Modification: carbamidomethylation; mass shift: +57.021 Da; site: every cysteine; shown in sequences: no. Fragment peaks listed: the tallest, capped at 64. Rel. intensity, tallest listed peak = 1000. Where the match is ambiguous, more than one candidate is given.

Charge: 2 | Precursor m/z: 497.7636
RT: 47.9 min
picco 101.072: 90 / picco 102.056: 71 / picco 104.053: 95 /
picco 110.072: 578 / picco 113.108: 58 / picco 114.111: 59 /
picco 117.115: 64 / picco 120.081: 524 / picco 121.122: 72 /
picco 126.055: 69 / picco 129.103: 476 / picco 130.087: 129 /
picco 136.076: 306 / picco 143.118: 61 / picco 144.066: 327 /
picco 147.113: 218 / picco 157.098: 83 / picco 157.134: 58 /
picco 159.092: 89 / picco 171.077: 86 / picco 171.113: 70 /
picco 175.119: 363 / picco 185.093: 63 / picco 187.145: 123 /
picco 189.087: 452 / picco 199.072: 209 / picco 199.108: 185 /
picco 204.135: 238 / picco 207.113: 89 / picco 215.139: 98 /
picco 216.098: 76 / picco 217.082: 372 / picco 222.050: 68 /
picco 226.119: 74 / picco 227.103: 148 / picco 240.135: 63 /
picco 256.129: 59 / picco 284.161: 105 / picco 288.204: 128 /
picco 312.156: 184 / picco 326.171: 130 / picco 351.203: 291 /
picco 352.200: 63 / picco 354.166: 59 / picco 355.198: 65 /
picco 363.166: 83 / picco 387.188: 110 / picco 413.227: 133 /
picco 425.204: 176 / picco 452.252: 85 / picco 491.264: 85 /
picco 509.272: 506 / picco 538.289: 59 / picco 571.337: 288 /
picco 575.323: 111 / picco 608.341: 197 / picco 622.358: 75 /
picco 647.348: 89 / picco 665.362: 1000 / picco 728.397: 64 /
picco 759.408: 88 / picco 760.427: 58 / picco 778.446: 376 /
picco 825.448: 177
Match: DTLGVGTFGK
Est. probability: 99%
Formula: C44H71N11O15 | Calculated mass: 993.5131 Da | Matched intensity: 55% | Observed mass: 993.513 Da
Peak assignments: 120.081 is Imm-F | 129.103 is y1-H2O | 130.087 is y1-NH3 | 143.118 is int. LG-CO | 147.113 is y1 | 157.098 is int. GV | 171.113 is int. LG | 187.145 is int. TL-CO | 189.087 is a2 | 199.072 is b2-H2O | 204.135 is y2 | 215.139 is int. TL | 217.082 is b2 | 312.156 is b3-H2O | 351.203 is y3 | 363.166 is int. GTFG | 387.188 is b4 | 452.252 is y4 | 491.264 is y5-H2O | 509.272 is y5 | 608.341 is y6 | 647.348 is y7-H2O | 665.362 is y7 | 778.446 is y8

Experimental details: Source organism: Homo sapiens. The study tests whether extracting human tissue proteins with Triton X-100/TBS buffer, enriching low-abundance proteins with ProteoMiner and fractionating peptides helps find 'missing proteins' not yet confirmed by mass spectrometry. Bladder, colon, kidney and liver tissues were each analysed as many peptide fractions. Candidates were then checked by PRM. Conditions of this sample: material: kidney tissue; method: LC-MS/MS, Q Exactive HF. Frag. method: HCD.